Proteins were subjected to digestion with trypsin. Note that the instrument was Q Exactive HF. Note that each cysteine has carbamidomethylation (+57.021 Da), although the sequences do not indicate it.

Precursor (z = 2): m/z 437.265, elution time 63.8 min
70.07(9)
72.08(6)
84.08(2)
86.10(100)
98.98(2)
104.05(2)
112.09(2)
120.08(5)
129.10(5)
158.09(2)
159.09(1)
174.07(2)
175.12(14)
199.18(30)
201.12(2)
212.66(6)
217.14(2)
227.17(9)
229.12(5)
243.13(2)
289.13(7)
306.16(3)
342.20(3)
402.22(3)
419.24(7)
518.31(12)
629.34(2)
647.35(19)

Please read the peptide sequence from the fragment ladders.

Precursor m/z = 437.265, charge = 2+, neutral mass = 872.515 Da.

y series, read from the C-terminus, beginning at water plus a proton (19.018):
y1 175.12: +156.10 = R
y2 306.16: +131.04 = M
y3 419.24: +113.08 = L/I
y4 518.31: +99.07 = V
y5 647.35: +129.04 = E
Whole peptide (MH+) minus the last y ion: 226.17 = maybe L/I + L/I

That gives <gap 226.17>EVLMR; these steps do not settle the rest. L = Leu or Ile.

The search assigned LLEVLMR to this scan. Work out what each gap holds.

- LL: calculated 226.168, observed 226.17
Peptide mass: 872.515 Da (calculated).

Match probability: 0.99
Assignments:
175.12  y1
306.16  y2
419.24  y3
518.31  y4
647.35  y5
227.17  b2
158.09  y1-NH3
289.13  y2-NH3
402.22  y3-NH3
629.34  y5-H2O
199.18  a2
201.12  int EV-CO
229.12  int EV
243.13  int LE
342.20  int LEV
72.08  imm. V
86.10  imm. L/I
104.05  imm. M
112.09  imm. R-NH3